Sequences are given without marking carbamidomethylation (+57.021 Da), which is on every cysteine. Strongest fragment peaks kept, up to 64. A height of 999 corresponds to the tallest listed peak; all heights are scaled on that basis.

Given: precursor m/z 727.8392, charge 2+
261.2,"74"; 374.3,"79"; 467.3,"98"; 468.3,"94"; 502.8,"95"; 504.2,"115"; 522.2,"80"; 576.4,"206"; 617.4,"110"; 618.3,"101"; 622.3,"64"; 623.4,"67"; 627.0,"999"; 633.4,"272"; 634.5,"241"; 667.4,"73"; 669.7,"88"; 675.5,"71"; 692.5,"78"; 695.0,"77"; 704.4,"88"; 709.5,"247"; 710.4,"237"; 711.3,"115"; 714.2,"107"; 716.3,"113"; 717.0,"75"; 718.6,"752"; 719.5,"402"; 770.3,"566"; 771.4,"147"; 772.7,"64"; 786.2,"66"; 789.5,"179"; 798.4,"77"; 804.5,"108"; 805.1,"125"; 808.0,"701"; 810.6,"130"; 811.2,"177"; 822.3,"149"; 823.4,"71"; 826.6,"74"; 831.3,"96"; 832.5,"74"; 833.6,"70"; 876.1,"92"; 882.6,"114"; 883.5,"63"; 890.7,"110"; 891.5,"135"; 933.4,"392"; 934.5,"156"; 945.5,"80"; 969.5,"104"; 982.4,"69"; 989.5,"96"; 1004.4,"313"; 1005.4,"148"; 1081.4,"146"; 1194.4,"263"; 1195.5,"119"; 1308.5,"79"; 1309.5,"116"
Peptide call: SDTFAYHCVLNK (confidence 99%)
PTMs: only the fixed ones
Elemental formula: C64H95N17O20S
Monoisotopic mass: 1453.6660 Da
Precursor mass error: -1.5 ppm
Backbone bonds with an ion: 10 of 11
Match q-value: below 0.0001
Protein's organism: Magallana gigas
Observed mass: 1453.664 Da
Ion assignments: {"261.2": "y2", "374.3": "y3", "467.3": "y7(2+)", "502.8": "y8(2+)", "504.2": "b5-H2O", "522.2": "b5", "576.4": "y9(2+)", "627.0": "y10(2+)", "718.6": "prec-H2O(2+)", "770.3": "y6", "771.4": "y6 M+1", "822.3": "b7", "823.4": "b7 M+1", "933.4": "y7", "934.5": "y7 M+1", "982.4": "b8", "1004.4": "y8", "1005.4": "y8 M+1", "1081.4": "b9", "1194.4": "b10", "1195.5": "b10 M+1", "1308.5": "b11"}

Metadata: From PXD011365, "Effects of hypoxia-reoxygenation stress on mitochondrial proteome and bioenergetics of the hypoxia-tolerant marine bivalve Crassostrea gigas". Biological source: Magallana gigas. Sample details: material: gill mitochondria; extract: phosphoprotein-enriched mitochondrial proteins. The sample was digested using trypsin. MS2 resolution: low (0.5 m/z tolerance).